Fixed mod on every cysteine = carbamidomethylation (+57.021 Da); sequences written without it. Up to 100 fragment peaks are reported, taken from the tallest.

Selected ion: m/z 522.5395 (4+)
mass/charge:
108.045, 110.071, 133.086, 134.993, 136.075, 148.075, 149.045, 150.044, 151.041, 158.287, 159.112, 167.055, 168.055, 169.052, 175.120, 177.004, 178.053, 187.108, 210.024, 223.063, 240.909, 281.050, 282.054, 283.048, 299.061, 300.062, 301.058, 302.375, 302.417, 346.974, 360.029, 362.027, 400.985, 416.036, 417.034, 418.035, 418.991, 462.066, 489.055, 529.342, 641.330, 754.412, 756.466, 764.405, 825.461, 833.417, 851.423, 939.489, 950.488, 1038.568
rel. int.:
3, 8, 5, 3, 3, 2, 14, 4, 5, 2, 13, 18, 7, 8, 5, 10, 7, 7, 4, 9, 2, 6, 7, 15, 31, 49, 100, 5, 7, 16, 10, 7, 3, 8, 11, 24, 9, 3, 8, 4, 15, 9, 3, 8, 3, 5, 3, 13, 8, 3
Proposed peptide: VSGGLHGVGVSVVNALSHELR
Certainty: 0.90
Mods: none; Chemical formula: C90H151N29O28; Theoretical neutral mass: 2086.1283 Da; Explained intensity: 17%; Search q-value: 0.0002; Neutral mass: 2086.129 Da; Order taken from the database: V1-S2, G3-G9, V10-S11, S17-L20
Identified fragments: y5 641.330, a2 159.112, y8 939.489, y6 754.412, b9 764.405, b11 950.488, H immonium 110.071, b2 187.108, y1 175.120, y7 825.461, y9 1038.568

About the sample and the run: Digestion of the proteins employed trypsin. The peptides were measured on Orbitrap Fusion. Processing: isotope clusters collapsed and converted to charge 1; other peaks left as measured.